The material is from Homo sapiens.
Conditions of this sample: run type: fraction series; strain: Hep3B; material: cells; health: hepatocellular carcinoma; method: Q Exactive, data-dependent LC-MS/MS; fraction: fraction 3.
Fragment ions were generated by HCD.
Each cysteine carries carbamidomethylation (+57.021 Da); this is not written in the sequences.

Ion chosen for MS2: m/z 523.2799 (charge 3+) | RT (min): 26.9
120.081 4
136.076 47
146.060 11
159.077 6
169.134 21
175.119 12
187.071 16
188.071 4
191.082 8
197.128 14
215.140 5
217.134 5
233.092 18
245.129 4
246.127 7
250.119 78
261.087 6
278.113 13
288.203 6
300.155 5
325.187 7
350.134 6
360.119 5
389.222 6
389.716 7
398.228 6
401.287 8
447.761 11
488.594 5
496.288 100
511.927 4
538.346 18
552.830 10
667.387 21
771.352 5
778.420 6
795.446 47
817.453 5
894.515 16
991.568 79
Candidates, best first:
  NYGEIPVQEHLLR, 0.99
Formula: C70H110N20O21
Calculated mass: 1566.8154 Da
Error: +1.5 ppm
Bond coverage: 10 of 12
Taxon: Homo sapiens
Residues whose order the peaks leave open: N1-Y2, G3-E4
Ions assigned:
120.081 4 unassigned
136.076 47 imm(Y)
146.060 11 unassigned
159.077 6 int. GE-CO
169.134 21 int. PV-CO
175.119 12 y1
187.071 16 int. GE
188.071 4 unassigned
191.082 8 unassigned
197.128 14 int. PV
215.140 5 unassigned
217.134 5 unassigned
233.092 18 unassigned
245.129 4 unassigned
246.127 7 unassigned
250.119 78 a2
261.087 6 b2-NH3
278.113 13 b2
288.203 6 y2
300.155 5 int. GEI
325.187 7 int. PVQ
350.134 6 int. YGE
360.119 5 unassigned
389.222 6 y6-H2O 2+
389.716 7 y6-NH3 2+
398.228 6 y6 2+
401.287 8 y3
447.761 11 y7 2+
488.594 5 unassigned
496.288 100 y8 2+
511.927 4 unassigned
538.346 18 y4
552.830 10 y9 2+
667.387 21 y5
771.352 5 unassigned
778.420 6 y6-NH3
795.446 47 y6
817.453 5 unassigned
894.515 16 y7
991.568 79 y8